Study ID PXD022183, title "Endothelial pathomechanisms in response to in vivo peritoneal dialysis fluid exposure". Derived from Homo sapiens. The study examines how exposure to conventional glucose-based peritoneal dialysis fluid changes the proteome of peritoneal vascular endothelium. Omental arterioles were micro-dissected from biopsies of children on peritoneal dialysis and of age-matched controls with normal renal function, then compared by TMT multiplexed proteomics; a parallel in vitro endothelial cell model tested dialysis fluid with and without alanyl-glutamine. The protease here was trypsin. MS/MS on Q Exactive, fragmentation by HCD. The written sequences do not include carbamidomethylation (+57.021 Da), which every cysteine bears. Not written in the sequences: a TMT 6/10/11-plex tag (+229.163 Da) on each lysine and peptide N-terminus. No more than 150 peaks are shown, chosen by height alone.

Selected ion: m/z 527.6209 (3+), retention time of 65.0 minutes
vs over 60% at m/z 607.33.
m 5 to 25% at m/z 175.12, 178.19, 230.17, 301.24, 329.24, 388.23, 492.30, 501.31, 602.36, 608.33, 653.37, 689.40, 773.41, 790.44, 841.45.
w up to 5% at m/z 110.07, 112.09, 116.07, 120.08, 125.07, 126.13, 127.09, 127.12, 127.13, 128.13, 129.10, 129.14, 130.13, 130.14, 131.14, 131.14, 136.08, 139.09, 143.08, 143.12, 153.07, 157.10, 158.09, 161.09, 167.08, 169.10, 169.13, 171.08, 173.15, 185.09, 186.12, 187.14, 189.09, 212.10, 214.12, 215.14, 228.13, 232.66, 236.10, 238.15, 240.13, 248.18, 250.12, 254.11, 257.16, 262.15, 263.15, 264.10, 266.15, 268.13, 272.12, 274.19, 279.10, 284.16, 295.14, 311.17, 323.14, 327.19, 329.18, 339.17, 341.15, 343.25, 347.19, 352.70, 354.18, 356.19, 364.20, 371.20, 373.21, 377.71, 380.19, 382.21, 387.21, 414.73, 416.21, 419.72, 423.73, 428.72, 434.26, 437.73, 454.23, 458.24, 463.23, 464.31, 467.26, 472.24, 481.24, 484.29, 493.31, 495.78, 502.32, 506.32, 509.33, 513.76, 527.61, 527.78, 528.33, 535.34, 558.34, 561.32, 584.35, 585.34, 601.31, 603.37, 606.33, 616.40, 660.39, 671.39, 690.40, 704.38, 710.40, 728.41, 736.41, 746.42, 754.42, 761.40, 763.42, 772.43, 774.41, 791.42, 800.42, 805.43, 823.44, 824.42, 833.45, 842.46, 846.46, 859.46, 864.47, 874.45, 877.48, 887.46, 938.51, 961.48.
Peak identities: 112.09 (imm(R-NH3)), 126.13 (reporter ion), 127.12 (reporter ion), 127.13 (reporter ion), 128.13 (reporter ion), 129.14 (reporter ion), 130.13 (reporter ion), 130.14 (reporter ion), 131.14 (reporter ion), 131.14 (reporter ion), 136.08 (imm(Y)), 157.10 (int PS-CO), 158.09 (y1-NH3), 161.09 (int ST-CO), 167.08 (int PS-H2O), 171.08 (int ST-H2O), 175.12 (y1), 185.09 (int PS), 186.12 (int NV-CO), 187.14 (int TL-CO), 189.09 (int ST), 214.12 (int NV), 215.14 (int TL), 228.13 (int LN), 230.17 (whole tag), 257.16 (y2-NH3), 274.19 (y2), 279.10 (int YD), 301.24 (a1), 311.17 (int TLN-H2O), 329.18 (int TLN), 329.24 (b1), 371.20 (y3-NH3), 388.23 (y3), 416.21 (int STLN), 464.31 (a2), 484.29 (y4-NH3), 492.30 (b2), 493.31 (b2 isotope), 501.31 (y4), 502.32 (y4 isotope), 584.35 (y5-H2O), 585.34 (y5-NH3), 602.36 (y5), 603.37 (y5 isotope), 607.33 (b3), 608.33 (b3 isotope), 671.39 (y6-H2O), 689.40 (y6), 690.40 (y6 isotope), 704.38 (b4), 763.42 (a5), 772.43 (y7-H2O), 773.41 (b5-H2O), 774.41 (b5-H2O isotope), 790.44 (y7), 791.42 (b5), 859.46 (y8-H2O), 874.45 (b6-H2O), 877.48 (y8), 961.48 (b7-H2O)
Proposed peptide: VYDPSTSTLNVR
Chance of being right: 99%
Modified residues: only the fixed ones
Formula: C66[13C]4H114N17[15N]O23
Calculated mass: 1579.8409 Da
Bonds covered: 11 of 11
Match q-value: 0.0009
Source protein: Collagen alpha-1(XII) chain (COL12A1, Q99715)
Location: 1852-1863
Organism: Homo sapiens